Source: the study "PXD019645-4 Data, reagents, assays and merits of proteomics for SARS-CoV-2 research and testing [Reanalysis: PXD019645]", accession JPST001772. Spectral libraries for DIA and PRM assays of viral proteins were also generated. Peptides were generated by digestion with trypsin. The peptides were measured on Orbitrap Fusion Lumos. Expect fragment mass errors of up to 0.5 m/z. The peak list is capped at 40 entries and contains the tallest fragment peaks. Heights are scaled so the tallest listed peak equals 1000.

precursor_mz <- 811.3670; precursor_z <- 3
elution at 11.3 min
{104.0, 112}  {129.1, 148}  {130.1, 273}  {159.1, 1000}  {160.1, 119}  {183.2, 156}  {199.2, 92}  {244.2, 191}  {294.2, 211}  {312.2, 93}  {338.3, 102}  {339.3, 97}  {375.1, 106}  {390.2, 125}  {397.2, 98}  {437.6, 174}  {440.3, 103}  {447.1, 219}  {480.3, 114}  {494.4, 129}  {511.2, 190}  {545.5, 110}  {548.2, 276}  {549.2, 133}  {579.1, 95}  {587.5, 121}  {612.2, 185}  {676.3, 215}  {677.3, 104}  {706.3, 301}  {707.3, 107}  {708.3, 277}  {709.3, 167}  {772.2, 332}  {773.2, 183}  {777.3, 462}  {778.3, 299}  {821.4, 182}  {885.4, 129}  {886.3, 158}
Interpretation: TPLQHEAPLWMDQLC[+57.0215]TGC[+57.0215]M[+15.9949]K (near certain, 99%)
Monoisotopic mass: 2431.0793 Da; Precursor mass error: -0.0 ppm; Intensity explained: 58%; Neutral mass: 2431.079 Da; Residues the ladder does not order: T1-P2, H5-E6, M11-Q13, G17-K20
Peaks accounted for:
- imm M, 104.0
- y1-NH3, 130.1
- imm W, 159.1
- b2, 199.2
- y2 or b3-H2O, 294.2
- b3, 312.2
- b8 2+, 437.6
- b4, 440.3
- b9 2+, 494.4
- y4, 511.2
- b10 2+, 587.5
- y5, 612.2
- b6, 706.3
- b6 M+1, 707.3
- y6, 772.2
- y6 M+1, 773.2
- b7, 777.3
- b7 M+1, 778.3
- y7, 885.4